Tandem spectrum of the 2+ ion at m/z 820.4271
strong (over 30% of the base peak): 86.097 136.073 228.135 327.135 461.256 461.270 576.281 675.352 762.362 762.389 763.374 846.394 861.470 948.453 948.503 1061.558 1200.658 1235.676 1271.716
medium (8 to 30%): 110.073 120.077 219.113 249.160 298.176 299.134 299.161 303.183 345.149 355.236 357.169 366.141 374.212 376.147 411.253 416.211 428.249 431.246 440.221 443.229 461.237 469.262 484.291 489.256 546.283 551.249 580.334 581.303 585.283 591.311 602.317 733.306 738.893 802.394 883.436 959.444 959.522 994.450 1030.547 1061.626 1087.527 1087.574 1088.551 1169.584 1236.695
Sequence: YYLIQLLEDDAQR
Confidence: strong, 90%
Mods: none | Precursor error: +8.7 ppm | Explained intensity: 15% | Backbone bonds with an ion: 8 of 12 | Protein: Poly [ADP-ribose] polymerase 2 (PARP2, Q9UGN5) | Organism: Homo sapiens | Stretches of unproven order: Q5-L6, E8-D10, Q12-R13
Annotation: 846.394 (y7); 327.135 (b2); 86.097 (L/I immonium); 733.306 (y6); 1087.527 (y9); 440.221 (b3); 738.893 (y12++); 299.134 (a2); 303.183 (y2); 374.212 (y3)

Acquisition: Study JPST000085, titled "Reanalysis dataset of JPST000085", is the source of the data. Sample species: Homo sapiens. Experimental condition: strain: 585A1 induced pluripotent stem cell line; material: cells. The peptides result from digestion with trypsin. These spectra were measured on TripleTOF 5600.